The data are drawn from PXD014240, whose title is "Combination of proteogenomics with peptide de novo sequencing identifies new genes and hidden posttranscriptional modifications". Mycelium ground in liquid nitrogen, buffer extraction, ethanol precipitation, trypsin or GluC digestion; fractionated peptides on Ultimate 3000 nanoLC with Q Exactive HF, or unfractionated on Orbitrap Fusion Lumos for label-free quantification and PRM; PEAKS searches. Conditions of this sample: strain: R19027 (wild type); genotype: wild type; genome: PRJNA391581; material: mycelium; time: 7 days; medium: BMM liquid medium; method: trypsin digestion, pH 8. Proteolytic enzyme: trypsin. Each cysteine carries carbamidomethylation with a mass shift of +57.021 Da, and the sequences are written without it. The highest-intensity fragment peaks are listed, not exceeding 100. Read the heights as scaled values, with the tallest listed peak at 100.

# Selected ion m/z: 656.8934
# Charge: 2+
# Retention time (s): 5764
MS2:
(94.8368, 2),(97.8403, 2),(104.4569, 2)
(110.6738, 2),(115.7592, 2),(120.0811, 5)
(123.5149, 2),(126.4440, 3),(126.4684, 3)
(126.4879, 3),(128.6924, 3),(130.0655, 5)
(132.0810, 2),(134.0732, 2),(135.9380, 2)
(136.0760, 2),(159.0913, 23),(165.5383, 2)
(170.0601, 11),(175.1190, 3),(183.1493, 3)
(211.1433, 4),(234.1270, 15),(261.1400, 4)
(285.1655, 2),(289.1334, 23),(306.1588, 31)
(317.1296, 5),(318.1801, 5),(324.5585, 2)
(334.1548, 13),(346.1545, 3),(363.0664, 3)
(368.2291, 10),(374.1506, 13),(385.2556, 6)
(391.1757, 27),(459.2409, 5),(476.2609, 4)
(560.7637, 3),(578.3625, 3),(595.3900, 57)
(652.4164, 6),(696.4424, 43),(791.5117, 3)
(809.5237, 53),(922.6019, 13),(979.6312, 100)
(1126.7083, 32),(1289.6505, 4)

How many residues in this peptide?
Length: 11 residues.

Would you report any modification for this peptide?
None to report.

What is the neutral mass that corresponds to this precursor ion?
M = (m/z − 1.00728) × 2 = 1311.772 Da.

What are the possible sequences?
WFGLLTPLPLR
Confidence: 0.99

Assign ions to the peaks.
y1 +R	175.1190
y3 +PL	385.2556
y5 +PL	595.3900
y6 +T	696.4424
y7 +L	809.5237
y8 +L	922.6019
y9 +G	979.6312
y10 +F	1126.7083
b2 +WF	334.1548
b3 +G	391.1757
y3-17	368.2291
y5-17	578.3625
y7-18	791.5117
a2	306.1588
int(PL-28)	183.1493
int(PL)	211.1433
int(FGL)	318.1801
F immonium	120.0811
W immonium	159.0913